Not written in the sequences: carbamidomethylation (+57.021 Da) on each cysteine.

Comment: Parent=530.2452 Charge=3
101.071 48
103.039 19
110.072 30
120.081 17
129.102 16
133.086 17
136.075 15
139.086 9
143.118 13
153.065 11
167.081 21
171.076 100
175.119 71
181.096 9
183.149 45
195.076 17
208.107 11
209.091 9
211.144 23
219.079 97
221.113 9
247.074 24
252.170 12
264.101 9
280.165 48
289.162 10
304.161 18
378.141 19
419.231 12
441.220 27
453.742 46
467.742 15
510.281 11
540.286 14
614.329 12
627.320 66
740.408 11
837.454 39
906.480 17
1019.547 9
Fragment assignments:
- 175.119: y1
- 304.161: y2
- 441.220: y3
- 221.113: y3^2
- 540.286: y4
- 627.320: y5
- 740.408: y6
- 837.454: y7
- 419.231: y7^2
- 247.074: b2
- 906.480: y8-98
- 453.742: y8-98^2
- 510.281: y9-98^2
- 219.079: a2
- 183.149: int PL-28
- 211.144: int PL
- 378.141: int PLS(+79.97)
- 101.071: immonium Q
- 110.072: immonium H
Potential peptides:
1) DMQPLS(+79.97)PISVHER: 0.99
Mods: phosphorylation on S6 | Molecular formula: C64H106N19O24PS | Calculated mass: 1587.7116 Da | Bond coverage: 8 of 12 | Protein: Retinoblastoma-like protein 1 (RBL1, P28749) | Protein positions: 635-647 | Order not shown by the fragments: D1-M2, Q3-S6

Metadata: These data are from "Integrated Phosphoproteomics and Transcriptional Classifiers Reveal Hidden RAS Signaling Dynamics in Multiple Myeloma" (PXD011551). Species sampled: Homo sapiens. Recorded for this sample: health: multiple myeloma; strain: AMO-1; extract: phosphopeptide enrichment (Fe3+-IMAC). Enzyme: trypsin. Fragmentation by HCD; spectra measured on Q Exactive Plus.